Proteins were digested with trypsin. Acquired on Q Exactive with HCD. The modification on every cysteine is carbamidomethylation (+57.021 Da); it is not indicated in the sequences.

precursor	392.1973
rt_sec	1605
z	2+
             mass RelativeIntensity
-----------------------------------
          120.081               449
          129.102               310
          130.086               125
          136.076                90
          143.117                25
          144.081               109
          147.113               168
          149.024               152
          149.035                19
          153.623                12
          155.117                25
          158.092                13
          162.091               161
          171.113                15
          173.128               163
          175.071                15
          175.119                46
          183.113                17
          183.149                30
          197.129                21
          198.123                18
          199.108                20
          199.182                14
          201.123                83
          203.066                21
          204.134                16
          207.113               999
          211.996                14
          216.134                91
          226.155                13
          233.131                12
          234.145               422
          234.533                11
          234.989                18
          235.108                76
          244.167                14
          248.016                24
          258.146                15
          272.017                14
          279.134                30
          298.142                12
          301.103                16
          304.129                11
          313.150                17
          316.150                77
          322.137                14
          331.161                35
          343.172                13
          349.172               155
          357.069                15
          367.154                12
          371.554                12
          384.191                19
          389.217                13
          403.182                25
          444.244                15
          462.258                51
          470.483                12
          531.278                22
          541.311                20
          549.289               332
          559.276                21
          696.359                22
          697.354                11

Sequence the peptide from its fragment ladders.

Taking the precursor at m/z 392.1973 with its charge of 2+, we get a neutral mass of 782.380 Da.

y ions: C-terminus first, starting mass water plus a proton (19.018):
y1 147.113: +128.095 = K
y2 234.145: +87.032 = S
y3 349.172: +115.027 = D
y4 462.258: +113.086 = L/I
y5 549.289: +87.031 = S
y6 696.359: +147.070 = F
Step from the final y ion to the whole peptide (MH+): 87.03 = S

With a proton (1.007) as the starting point, the b ladder from the N-terminus reads:
b2 235.108: +234.101 = a gap, perhaps A + Y, or F + S, or H + P
b3 322.137: +87.029 = S

Match: SFSLDSK, calculated mass 782.381 Da. Note that the steps do not separate L from I.

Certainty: 0.99
What each peak is: 120.08 imm F, 129.10 y1-H2O, 130.09 y1-NH3, 147.11 y1, 173.13 internal SL-CO, 175.07 internal DS-CO, 183.11 internal SL-H2O, 201.12 internal SL, 203.07 internal DS, 207.11 a2, 216.13 y2-H2O, 234.15 y2, 235.11 b2, 298.14 internal SLD-H2O, 304.13 b3-H2O, 316.15 internal SLD, 322.14 b3, 331.16 y3-H2O, 349.17 y3, 403.18 internal SLDS, 444.24 y4-H2O, 462.26 y4, 531.28 y5-H2O, 549.29 y5, 696.36 y6